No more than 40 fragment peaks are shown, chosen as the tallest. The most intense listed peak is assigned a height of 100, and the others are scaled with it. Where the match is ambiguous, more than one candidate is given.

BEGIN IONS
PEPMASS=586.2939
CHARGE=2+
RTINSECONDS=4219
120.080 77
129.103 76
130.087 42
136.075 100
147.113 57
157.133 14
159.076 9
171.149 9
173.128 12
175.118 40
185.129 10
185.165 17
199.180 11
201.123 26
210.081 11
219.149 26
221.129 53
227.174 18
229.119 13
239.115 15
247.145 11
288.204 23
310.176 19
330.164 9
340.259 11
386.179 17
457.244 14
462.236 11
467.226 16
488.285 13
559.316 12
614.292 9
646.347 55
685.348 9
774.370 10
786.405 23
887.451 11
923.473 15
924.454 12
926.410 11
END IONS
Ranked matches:
* TFHTLDFYK (prob. 99%)
Mods: none
Precursor error: +2.0 ppm
Explained intensity: 63%
Bond coverage: 6 of 8
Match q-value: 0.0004
Organism: Rattus norvegicus
Order not shown by the fragments: T1-F2, L5-D6
Ion assignments: [(120.080, "imm(F)"), (129.103, "y(1)-H2O"), (130.087, "y(1)-NH3"), (136.075, "imm(Y)"), (147.113, "y(1)"), (201.123, "internal LD-CO"), (221.129, "a(2)"), (229.119, "internal LD"), (239.115, "internal HT"), (310.176, "y(2)"), (330.164, "internal TLD"), (386.179, "b(3)"), (457.244, "y(3)"), (462.236, "y(7)++"), (467.226, "internal HTLD"), (685.348, "y(5)"), (786.405, "y(6)"), (923.473, "y(7)")]

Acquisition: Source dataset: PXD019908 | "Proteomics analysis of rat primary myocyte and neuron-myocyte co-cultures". The origin of the sample is Rattus norvegicus. Sample details: material: neonatal cardiomyocyte and sympathetic neuron co-culture cells; treatment: co-culture with sympathetic stellate neurons. Digested with trypsin. Instrument = Q Exactive.